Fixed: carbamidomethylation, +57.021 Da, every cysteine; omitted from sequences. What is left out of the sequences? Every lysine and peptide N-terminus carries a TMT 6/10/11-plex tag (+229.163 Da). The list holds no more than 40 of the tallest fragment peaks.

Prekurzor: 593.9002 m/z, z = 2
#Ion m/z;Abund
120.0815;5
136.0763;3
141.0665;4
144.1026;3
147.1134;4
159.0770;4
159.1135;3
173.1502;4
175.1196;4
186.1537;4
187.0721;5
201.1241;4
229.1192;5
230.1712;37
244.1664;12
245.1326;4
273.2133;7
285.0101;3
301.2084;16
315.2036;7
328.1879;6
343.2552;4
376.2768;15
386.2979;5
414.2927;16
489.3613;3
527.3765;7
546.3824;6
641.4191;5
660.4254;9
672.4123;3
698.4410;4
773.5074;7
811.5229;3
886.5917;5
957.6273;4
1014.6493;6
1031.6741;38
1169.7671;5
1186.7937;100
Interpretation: AIINGLK
Assignment confidence: tentative, 50%
Alternative assignments: ALLNGLK - tentative, 50%
I/L variants: identical fragment masses.
Fragment ions (best match):
376.2768,y1
489.3613,y2
546.3824,y3
660.4254,y4
773.5074,y5
886.5917,y6
301.2084,b1
414.2927,b2
527.3765,b3
641.4191,b4
698.4410,b5
811.5229,b6
273.2133,a1
386.2979,a2
1186.7937,p
230.1712,cleaved tag

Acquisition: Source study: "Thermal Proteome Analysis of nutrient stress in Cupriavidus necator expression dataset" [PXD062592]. The sample is from Cupriavidus necator H16. Sample details: strain: H16; material: cells. Digested with trypsin. The peptides were measured on Q Exactive. Fragments with a clear isotope pattern were recalculated as singly charged ions.